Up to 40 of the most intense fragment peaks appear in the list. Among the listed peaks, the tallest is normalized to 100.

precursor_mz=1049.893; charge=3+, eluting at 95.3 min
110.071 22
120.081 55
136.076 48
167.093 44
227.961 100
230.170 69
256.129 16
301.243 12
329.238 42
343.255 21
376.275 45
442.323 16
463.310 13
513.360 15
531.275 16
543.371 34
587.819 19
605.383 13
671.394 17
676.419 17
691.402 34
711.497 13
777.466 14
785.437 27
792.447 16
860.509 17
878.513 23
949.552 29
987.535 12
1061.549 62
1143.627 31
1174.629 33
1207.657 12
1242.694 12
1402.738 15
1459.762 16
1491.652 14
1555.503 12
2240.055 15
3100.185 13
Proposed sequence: [TMT6plex]-VINDNFEIVEGLMTTVH[Carbamidomethyl]ATTATQK[TMT6plex]
ID confidence: probable, 90%
PTMs: a TMT 6/10/11-plex tag on the N-terminus, carbamidomethylation on H17 and a TMT 6/10/11-plex tag on K24; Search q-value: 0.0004; Precursor neutral mass: 3146.657 Da; Residues the ladder does not order: N3-D4, F6-E7, V9-E10, L12-T15, T22-Q23
Peak labels: 110.071 imm H, 120.081 imm F, 230.170 cleaved tag, 301.243 a(1), 329.238 b(1), 376.275 y(1), 442.323 b(2), 605.383 y(3), 671.394 b(4), 676.419 y(4), 777.466 y(5), 785.437 b(5), 860.509 y(6)-H2O, 878.513 y(6), 949.552 y(7), 987.535 y(16)++, 1061.549 b(7), 1143.627 y(8), 1174.629 b(8), 1242.694 y(9), 1402.738 b(10), 1459.762 b(11)

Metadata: Material from Drosophila melanogaster was analysed. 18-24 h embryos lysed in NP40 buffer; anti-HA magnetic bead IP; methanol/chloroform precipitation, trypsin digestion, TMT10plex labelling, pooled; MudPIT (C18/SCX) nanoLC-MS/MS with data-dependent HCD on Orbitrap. Sample conditions: material: embryos; time: 18-24 h after egg laying; extract: anti-HA immunoprecipitation; mixed conditions: BRWD3-HA IP and Oregon-R control IP, 3 replicates each. Enzyme used for proteolysis: trypsin. The measurements used Orbitrap Fusion as the mass spectrometer and HCD for fragmentation.